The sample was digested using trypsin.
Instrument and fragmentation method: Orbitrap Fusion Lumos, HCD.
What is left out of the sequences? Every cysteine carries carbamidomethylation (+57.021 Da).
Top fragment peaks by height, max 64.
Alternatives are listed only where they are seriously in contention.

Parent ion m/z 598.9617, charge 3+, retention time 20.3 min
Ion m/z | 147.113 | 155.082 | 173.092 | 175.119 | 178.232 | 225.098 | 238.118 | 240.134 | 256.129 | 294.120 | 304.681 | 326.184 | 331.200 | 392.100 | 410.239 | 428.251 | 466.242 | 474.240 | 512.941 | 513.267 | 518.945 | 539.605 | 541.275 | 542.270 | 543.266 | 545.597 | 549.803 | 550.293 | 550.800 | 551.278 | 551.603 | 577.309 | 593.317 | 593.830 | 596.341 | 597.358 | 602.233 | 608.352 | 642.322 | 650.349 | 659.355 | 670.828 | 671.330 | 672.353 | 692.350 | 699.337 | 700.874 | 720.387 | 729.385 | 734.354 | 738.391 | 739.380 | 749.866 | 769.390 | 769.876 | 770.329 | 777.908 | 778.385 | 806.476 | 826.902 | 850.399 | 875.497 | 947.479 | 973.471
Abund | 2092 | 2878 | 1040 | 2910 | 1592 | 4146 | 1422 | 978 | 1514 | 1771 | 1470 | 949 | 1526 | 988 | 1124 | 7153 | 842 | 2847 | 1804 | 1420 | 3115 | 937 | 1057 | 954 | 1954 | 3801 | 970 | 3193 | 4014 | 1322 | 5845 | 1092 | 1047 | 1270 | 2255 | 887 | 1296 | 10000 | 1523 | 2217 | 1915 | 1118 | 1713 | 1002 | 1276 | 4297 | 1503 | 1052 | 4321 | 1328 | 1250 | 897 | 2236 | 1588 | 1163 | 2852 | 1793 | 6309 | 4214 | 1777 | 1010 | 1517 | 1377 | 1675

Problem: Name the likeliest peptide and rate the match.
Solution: AAPGTGGPTPGRS(ph)PPAPAR
Match confidence: very likely

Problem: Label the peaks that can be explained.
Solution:
| m/z | ion |
|---|---|
| 175.119 | y1 |
| 608.352 | y6 |
| 304.681 | y6^2 |
| 543.266 | y10^2 |
| 642.322 | y12^2 |
| 670.828 | y13^2 |
| 699.337 | y14^2 |
| 749.866 | y15^2 |
| 778.385 | y16^2 |
| 826.902 | y17^2 |
| 551.603 | y17^3 |
| 240.134 | b3 |
| 326.184 | y3-17 |
| 650.349 | y14-98^2 |
| 700.874 | y15-98^2 |
| 729.385 | y16-98^2 |
| 777.908 | y17-98^2 |
| 238.118 | internal PGT-18 |
| 256.129 | internal PGT |
| 671.330 | y13^2+i |